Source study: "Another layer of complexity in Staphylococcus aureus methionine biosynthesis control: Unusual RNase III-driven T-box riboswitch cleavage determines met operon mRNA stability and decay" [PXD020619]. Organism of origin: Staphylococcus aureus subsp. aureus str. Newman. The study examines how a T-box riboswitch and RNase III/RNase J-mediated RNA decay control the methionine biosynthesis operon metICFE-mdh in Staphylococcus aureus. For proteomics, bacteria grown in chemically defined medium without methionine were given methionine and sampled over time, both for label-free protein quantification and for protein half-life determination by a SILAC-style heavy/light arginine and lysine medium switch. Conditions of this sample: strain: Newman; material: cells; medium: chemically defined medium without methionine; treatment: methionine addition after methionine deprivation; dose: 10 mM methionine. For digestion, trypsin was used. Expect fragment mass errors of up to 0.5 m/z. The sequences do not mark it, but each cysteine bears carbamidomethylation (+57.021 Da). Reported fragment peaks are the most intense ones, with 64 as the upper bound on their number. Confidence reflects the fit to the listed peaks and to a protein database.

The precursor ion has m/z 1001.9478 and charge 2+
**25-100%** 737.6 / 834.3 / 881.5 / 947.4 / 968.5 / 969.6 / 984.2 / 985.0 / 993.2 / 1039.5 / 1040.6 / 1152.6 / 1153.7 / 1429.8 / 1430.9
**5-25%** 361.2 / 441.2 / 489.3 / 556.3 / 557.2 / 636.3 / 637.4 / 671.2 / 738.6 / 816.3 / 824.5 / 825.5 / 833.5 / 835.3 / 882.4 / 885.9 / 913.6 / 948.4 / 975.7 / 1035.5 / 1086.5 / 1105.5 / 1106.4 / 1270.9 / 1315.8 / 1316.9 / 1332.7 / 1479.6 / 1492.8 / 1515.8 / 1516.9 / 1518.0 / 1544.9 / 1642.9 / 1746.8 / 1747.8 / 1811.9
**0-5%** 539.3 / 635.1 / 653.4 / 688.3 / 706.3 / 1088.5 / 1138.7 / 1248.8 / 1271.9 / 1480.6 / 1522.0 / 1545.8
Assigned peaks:
361.2	y(2)
489.3	y(3)
636.3	y(4)
737.6	y(5)
824.5	y(6)
881.5	y(7)
968.5	y(8)
1039.5	y(9)
1152.6	y(10)
1315.8	y(11)
1429.8	y(12)
1544.9	y(13)
1746.8	y(15)
688.3	b(6)
1035.5	b(9)
441.2	b(4)-H2O
556.3	b(5)-H2O
671.2	b(6)-NH3
834.3	b(7)-NH3
947.4	b(8)-NH3
1105.5	b(10)-NH3
1811.9	b(16)-NH3
993.2	parent-H2O++
738.6	y(5) 13C
825.5	y(6) 13C
835.3	b(7)-NH3 13C
882.4	y(7) 13C
948.4	b(8)-NH3 13C
969.6	y(8) 13C
1040.6	y(9) 13C
1106.4	b(10)-NH3 13C
1153.7	y(10) 13C
1430.9	y(12) 13C
1545.8	y(13) 13C
Assignment: QQSDDNYLASGSTFQWR - 99%
PTMs: none
Chemical formula: C86H123N25O31
Matched intensity: 74%
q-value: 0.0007
Stretches of unproven order: S3-D4, W16-R17